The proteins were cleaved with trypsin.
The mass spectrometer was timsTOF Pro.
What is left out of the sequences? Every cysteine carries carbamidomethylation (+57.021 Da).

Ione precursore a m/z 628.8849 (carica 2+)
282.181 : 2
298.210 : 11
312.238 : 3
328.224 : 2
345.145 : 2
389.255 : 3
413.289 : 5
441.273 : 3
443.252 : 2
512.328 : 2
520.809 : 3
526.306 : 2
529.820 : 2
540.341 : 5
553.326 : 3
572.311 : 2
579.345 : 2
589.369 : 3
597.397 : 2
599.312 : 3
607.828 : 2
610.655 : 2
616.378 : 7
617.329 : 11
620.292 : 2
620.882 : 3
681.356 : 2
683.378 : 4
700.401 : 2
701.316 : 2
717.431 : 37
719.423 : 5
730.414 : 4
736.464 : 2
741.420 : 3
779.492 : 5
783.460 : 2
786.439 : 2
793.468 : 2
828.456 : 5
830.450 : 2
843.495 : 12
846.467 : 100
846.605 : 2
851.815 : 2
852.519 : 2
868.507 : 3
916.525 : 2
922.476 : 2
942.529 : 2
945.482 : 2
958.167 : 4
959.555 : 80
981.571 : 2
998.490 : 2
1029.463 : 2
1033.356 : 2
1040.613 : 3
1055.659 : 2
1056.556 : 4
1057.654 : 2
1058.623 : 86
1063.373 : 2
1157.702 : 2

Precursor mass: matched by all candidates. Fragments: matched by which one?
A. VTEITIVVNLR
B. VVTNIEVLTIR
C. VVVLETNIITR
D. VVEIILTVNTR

Choose C, VVVLETNIITR. Matched b and y fragment ions: 3 for A, 6 for B, 12 for C and 5 for D.

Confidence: high
Matched peaks: b3 298.210 | internal IIT 328.224 | y3 389.255 | internal VVLE 441.273 | internal VLET 443.252 | y9-H2O^2+ 520.809 | y9^2+ 529.820 | b5 540.341 | y10^2+ 579.345 | y5 616.378 | y6-NH3 700.401 | y6 717.431 | y7-H2O 828.456 | y7 846.467 | b8 868.507 | y8-NH3 942.529 | y8 959.555 | y9-H2O 1040.613 | y9 1058.623 | y10 1157.702